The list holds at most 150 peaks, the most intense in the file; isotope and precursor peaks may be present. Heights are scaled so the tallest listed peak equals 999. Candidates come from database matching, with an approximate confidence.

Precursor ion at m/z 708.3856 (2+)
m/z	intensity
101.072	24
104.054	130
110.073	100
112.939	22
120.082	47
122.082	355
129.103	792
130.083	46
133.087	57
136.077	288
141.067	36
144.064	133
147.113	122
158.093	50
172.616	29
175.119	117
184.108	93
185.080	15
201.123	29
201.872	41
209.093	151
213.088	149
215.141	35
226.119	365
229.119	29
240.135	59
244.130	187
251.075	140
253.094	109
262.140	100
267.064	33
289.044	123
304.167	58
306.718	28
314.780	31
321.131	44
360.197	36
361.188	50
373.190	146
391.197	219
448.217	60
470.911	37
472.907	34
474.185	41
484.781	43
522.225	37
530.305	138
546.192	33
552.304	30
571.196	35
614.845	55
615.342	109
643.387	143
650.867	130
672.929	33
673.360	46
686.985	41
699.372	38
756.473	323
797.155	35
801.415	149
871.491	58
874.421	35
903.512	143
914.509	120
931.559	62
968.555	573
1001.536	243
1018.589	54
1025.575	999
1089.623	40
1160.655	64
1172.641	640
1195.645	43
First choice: DKFGPDLIQQVR
Conf.: almost certain
Mods: none | Elemental formula: C63H102N18O19 | Error: -0.2 ppm | Explained intensity: 49% | Order not fixed by the main ion series: Q9-V11
Fragment ions: y1 +R at 175.119, y4 +QQV at 530.305, y5 +I at 643.387, y6 +L at 756.473, y7 +D at 871.491, y8 +P at 968.555, y8++ at 484.781, y9 +G at 1025.575, y10 +F at 1172.641, y11++ +K at 650.867, b2 +DK at 244.130, b3 +F at 391.197, b4 +G at 448.217, y1-NH3 at 158.093, b2-H2O at 226.119, b3-H2O at 373.190, p-H2O++ at 699.372, int. DL-CO at 201.123, int. PD at 213.088, int. DL at 229.119, imm. Q at 101.072, imm. F at 120.082

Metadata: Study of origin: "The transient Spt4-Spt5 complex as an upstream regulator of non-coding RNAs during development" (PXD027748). Species: Paramecium tetraurelia. Conditions of this sample: material: whole-cell extract; time: beginning of sexual cycle (meiosis); medium: WGP medium, then starved; extract: anti-FLAG immunoprecipitate. Enzyme used for proteolysis: trypsin. Tandem mass spectra were obtained on Q Exactive.